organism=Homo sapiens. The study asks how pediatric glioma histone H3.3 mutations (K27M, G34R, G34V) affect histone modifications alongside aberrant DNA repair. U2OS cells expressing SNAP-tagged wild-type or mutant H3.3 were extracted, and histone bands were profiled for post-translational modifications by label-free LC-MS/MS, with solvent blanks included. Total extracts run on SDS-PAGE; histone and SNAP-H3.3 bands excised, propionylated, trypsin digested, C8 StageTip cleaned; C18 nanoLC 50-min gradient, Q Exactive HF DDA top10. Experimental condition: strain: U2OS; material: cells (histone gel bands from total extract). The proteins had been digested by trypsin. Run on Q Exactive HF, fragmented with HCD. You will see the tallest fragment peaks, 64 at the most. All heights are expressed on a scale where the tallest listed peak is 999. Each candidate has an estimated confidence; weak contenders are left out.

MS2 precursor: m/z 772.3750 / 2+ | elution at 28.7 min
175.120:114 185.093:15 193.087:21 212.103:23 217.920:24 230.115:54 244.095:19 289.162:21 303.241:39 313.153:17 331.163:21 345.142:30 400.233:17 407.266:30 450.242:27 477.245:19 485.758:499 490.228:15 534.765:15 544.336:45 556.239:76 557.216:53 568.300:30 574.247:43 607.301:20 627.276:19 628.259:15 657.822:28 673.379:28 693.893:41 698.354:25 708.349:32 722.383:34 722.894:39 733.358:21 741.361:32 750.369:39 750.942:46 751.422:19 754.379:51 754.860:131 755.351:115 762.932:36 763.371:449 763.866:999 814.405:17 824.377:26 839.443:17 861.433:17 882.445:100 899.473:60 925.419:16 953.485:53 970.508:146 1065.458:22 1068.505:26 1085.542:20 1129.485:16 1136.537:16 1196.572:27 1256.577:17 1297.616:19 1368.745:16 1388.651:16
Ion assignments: y1 at 175.12; y2 at 289.16; y4 at 544.34; y5 at 673.38; y7 at 899.47; y7++ at 450.24; y8 at 970.51; y8++ at 485.76; y9 at 1085.54; y10++ at 607.30; y11++ at 657.82; y12++ at 708.35; b2 at 230.12; b3 at 331.16; b5 at 574.25; y7-NH3 at 882.45; y8-NH3 at 953.49; y8-NH3++ at 477.25; y9-NH3 at 1068.51; y9-NH3++ at 534.77; y10-NH3 at 1196.57; y11-NH3 at 1297.62; b2-H2O at 212.10; b3-H2O at 313.15; b5-H2O at 556.24; b5-NH3 at 557.22; b6-H2O at 627.28; b6-NH3 at 628.26; precursor-H2O++ at 763.37; precursor-NH3++ at 763.87; int(QD) at 244.10; int(TQD) at 345.14
Proposed peptide: QTTQDAPEEVRNR
Probability correct: 0.99
PTMs: none | Elemental formula: C61H102N22O25 | Share of listed intensity explained: 75% | Backbone bonds with an ion: 10 of 12 | From protein: Spliceosome-associated protein CWC15 homolog (CWC15, Q9P013) | Residues: 45-57 | Measured neutral mass: 1542.735 Da | Stretches of unproven order: P7-E8, V10-R11